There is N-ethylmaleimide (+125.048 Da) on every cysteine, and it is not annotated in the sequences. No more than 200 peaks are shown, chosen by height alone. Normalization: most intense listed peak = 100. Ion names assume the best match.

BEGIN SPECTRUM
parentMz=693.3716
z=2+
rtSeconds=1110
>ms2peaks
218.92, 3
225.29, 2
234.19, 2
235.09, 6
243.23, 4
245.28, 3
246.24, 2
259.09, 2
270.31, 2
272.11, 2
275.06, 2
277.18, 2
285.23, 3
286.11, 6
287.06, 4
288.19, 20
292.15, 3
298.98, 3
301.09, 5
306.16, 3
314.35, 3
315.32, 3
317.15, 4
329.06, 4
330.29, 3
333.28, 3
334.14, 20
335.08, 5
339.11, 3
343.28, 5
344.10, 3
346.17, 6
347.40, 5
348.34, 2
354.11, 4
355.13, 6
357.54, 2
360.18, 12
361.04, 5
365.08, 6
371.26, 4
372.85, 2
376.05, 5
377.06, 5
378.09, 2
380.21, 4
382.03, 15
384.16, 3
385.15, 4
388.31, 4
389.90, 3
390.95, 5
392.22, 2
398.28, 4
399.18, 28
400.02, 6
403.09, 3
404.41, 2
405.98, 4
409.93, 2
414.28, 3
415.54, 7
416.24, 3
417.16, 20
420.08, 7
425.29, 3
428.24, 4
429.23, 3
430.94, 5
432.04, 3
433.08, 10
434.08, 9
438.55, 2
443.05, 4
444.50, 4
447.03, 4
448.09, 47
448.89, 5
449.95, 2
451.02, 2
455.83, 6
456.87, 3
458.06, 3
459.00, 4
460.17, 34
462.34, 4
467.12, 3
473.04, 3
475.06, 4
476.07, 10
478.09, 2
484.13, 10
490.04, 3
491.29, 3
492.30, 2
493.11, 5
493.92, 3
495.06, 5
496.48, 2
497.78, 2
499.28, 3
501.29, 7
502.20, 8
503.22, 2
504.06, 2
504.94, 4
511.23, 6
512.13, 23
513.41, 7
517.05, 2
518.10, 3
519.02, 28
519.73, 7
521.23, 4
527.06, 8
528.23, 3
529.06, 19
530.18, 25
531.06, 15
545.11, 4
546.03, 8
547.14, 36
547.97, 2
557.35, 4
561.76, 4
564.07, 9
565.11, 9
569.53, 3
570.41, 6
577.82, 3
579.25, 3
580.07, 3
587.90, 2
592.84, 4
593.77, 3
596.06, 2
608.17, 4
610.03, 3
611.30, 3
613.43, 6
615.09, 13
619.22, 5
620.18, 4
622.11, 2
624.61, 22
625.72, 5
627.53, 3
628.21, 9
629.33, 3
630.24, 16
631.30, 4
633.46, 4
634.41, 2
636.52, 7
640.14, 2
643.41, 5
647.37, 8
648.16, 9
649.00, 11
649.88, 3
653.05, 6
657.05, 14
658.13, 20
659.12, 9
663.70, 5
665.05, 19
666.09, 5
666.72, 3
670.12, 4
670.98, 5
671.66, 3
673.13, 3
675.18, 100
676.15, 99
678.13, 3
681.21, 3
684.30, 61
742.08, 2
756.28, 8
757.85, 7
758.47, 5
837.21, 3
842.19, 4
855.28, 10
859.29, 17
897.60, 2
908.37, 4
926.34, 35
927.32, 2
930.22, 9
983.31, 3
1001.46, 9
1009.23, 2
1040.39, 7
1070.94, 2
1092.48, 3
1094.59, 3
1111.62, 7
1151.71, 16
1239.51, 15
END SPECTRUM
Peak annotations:
  275.06 y2
  346.17 y3
  460.17 y4
  630.24 y6
  859.29 y8
  1001.46 y10
  385.15 b4
  628.21 b7
  756.28 b8
  855.28 b9
  926.34 b10
  1040.39 b11
  1239.51 b13
  908.37 b10-18
  684.30 p-18^2+
  629.33 b7 isotope
  631.30 y6 isotope
  927.32 b10 isotope
Match: AEALAATQVANAQK (confidence 0.99)
Molecular formula: C58H100N18O21
Mass error: -1.7 ppm
Matched intensity: 16%
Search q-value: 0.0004
Residues whose order the peaks leave open: A1-L4

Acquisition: Enzyme: trypsin. The instrument in this experiment was Orbitrap Fusion Lumos; ions were fragmented by CID. Low-resolution MS/MS; allow 0.5 m/z on fragment masses.